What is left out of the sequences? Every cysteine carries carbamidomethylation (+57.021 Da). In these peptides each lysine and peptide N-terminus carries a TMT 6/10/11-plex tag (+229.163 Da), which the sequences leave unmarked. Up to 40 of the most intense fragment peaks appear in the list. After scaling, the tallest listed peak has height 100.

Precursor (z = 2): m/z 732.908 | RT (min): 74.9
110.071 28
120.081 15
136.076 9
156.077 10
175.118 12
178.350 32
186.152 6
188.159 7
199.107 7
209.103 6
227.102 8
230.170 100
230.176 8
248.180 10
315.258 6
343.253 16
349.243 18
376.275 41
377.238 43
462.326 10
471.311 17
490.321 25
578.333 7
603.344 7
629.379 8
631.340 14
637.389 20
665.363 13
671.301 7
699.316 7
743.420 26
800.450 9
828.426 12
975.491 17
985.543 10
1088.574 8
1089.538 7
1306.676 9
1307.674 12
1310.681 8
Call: FIFYSSDK (confidence 99%)
Formula: C65[13C]8H107N11[15N]2O18
Monoisotopic mass: 1463.8066 Da
Share of listed intensity explained: 56%
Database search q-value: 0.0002
Protein match: Zinc finger FYVE domain-containing protein 16 (ZFYVE16, Q7Z3T8)
Residues: 1073-1080
Ion assignments:
110.071 28 ?
120.081 15 imm(F)
136.076 9 imm(Y)
156.077 10 ?
175.118 12 ?
178.350 32 ?
186.152 6 ?
188.159 7 ?
199.107 7 ?
209.103 6 ?
227.102 8 ?
230.170 100 whole tag
230.176 8 ?
248.180 10 ?
315.258 6 ?
343.253 16 ?
349.243 18 a(1)
376.275 41 y(1)
377.238 43 b(1)
462.326 10 a(2)
471.311 17 ?
490.321 25 b(2)
578.333 7 y(3)
603.344 7 ?
629.379 8 ?
631.340 14 ?
637.389 20 b(3)
665.363 13 y(4)
671.301 7 ?
699.316 7 ?
743.420 26 ?
800.450 9 b(4)
828.426 12 y(5)
975.491 17 y(6)
985.543 10 ?
1088.574 8 y(7)
1089.538 7 b(7)
1306.676 9 ?
1307.674 12 ?
1310.681 8 ?

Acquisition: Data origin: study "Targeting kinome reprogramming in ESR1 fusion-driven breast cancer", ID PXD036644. Species in the dataset: Homo sapiens and Mus musculus. The sample: material: patient-derived xenograft tumor; clinical group: ER-positive breast cancer; fraction: 04. Digested with trypsin. These are HCD spectra acquired on LTQ Orbitrap.